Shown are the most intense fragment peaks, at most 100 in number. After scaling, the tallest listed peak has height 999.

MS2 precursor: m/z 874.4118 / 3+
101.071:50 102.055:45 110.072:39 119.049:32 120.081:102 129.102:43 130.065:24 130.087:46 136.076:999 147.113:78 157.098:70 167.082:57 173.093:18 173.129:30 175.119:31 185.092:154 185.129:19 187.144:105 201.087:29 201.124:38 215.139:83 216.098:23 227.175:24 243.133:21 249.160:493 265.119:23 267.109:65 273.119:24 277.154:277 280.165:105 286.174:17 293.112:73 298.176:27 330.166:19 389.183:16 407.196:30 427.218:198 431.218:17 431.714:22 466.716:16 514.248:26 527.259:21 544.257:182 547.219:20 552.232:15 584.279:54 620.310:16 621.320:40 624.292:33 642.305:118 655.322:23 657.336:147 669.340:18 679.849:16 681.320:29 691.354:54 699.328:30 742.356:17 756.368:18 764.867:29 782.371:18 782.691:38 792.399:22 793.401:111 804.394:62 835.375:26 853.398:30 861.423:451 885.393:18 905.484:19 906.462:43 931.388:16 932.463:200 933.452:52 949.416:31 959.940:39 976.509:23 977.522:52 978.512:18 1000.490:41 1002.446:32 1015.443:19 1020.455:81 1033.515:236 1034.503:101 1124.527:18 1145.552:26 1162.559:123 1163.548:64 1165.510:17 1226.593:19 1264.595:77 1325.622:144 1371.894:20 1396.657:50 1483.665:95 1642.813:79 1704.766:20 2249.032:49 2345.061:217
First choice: IYPSLESQGYSAYETAGFLHEMK - very strong, 99%
Modified residues: none
Chemical formula: C119H173N27O38S
Explained intensity: 76%
Organism: Trypanosoma brucei
Measured neutral mass: 2620.214 Da
Order not fixed by the main ion series: I1-Y2, S4-E6, S7-Y10, E21-M22
Fragment ions: 101.071 immonium Q; 102.055 immonium E; 110.072 immonium H; 120.081 immonium F; 129.102 y(1)-H2O; 130.087 y(1)-NH3; 136.076 immonium Y; 147.113 y(1); 157.098 internal PS-CO; 167.082 internal PS-H2O; 173.093 internal TA; 173.129 internal SL-CO; 185.092 internal PS; 201.124 internal SL; 215.139 internal LE-CO; 216.098 internal SQ; 243.133 internal LE; 249.160 a(2); 265.119 internal YE-CO; 267.109 internal HE; 273.119 internal SQG; 277.154 b(2); 280.165 internal PSL-H2O; 293.112 internal YE; 298.176 internal PSL; 330.166 internal SLE; 389.183 y(3)-H2O; 407.196 y(3); 427.218 internal PSLE; 431.218 y(7)^2; 514.248 internal PSLES; 527.259 internal FLHE; 544.257 y(4); 642.305 internal PSLESQ; 657.336 y(5); 742.356 y(13)^2; 804.394 y(6); 861.423 y(7); 932.463 y(8); 959.940 y(17)^2; 1015.443 y(18)-H2O^2; 1033.515 y(9); 1124.527 y(20)^2; 1145.552 y(10)-NH3; 1162.559 y(10); 1163.548 b(21)-H2O^2; 1325.622 y(11); 1396.657 y(12); 1483.665 y(13); 2345.061 y(21)

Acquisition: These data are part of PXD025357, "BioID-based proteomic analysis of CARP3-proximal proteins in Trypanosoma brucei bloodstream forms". Source organism: Trypanosoma brucei. Conditions of this sample: material: cells; time: bloodstream form. The digest was prepared with trypsin. MS used: Q Exactive. The peak lists were processed by MaxQuant, which moves fragments of known charge to their 1+ m/z.